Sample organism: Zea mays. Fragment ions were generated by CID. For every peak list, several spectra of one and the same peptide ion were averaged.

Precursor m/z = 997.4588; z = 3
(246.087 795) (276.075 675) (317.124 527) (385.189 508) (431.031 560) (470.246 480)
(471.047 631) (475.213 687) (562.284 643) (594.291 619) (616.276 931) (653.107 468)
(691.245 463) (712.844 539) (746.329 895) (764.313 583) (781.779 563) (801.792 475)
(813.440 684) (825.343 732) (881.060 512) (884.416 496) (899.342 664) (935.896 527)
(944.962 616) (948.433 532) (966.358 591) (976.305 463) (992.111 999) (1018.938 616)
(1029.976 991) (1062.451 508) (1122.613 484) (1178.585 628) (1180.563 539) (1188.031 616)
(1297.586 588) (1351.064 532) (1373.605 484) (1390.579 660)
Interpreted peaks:
1178.585: y12+
1188.031: y23++
246.087: b2+ +MN
317.124: b3+ +A
616.276: b6+ +EGI
825.343: b16++
1018.938: b20-NH3++
1062.451: b21-NH3++
Possible peptides: {"MNAEGIDAMGHGTHLNYGPSSSISSETVK": "uncertain, 60%", "something unlisted": "uncertain, 40%"}